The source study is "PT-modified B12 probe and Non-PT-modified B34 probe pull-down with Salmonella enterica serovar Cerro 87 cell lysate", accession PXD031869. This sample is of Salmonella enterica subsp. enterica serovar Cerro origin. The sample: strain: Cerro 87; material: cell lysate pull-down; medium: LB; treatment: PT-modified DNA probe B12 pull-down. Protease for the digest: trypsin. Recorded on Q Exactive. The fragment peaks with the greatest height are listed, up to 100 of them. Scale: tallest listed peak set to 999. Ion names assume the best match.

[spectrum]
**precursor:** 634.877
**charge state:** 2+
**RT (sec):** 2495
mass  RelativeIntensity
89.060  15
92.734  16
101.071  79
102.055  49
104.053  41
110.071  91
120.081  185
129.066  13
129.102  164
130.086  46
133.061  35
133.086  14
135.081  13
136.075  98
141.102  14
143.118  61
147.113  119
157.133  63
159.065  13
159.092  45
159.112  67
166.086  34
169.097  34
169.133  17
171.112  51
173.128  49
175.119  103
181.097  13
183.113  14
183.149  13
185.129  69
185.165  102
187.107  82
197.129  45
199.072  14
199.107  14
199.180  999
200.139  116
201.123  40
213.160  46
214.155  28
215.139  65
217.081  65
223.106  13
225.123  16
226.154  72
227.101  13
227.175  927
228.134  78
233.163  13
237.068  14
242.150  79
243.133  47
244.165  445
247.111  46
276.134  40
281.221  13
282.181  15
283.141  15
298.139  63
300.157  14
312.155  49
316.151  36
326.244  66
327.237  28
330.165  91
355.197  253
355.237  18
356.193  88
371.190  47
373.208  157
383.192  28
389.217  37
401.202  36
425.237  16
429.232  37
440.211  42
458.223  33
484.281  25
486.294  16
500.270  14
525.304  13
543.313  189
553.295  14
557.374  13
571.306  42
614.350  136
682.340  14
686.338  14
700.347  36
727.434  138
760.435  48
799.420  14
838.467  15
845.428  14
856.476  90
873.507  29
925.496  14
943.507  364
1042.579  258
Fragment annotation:
147.113 y1
244.165 y2
373.208 y3
486.294 y4
543.313 y5
614.350 y6
727.434 y7
856.476 y8
943.507 y9
1042.579 y10
227.175 b2
326.244 b3
129.102 y1-H2O
130.086 y1-NH3
226.154 y2-H2O
355.197 y3-H2O
525.304 y5-H2O
838.467 y8-H2O
925.496 y9-H2O
199.180 a2
101.071 int AG-CO
129.066 int AG
143.118 int GI-CO
157.133 int LA-CO
159.112 int VS-CO
169.097 int VS-H2O
171.112 int GI
185.129 int LA
185.165 int LV-CO
187.107 int VS
199.072 int SE-H2O
199.107 int EP-CO
213.160 int LV
215.139 int EL-CO
217.081 int SE
225.123 int EL-H2O
227.101 int EP
242.150 int LAG
243.133 int EL
298.139 int VSE-H2O
300.157 int GIE
312.155 int SEL-H2O
316.151 int VSE
330.165 int SEL
371.190 int ELAG
401.202 int SELA
429.232 int LVSE
102.055 immonium E
ID: LLVSELAGIEPK, confident
PTMs: none; Calculated mass: 1267.7388 Da; Cleavages seen: 10 of 11; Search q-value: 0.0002; Neutral mass: 1267.739 Da; Order not fixed by the main ion series: none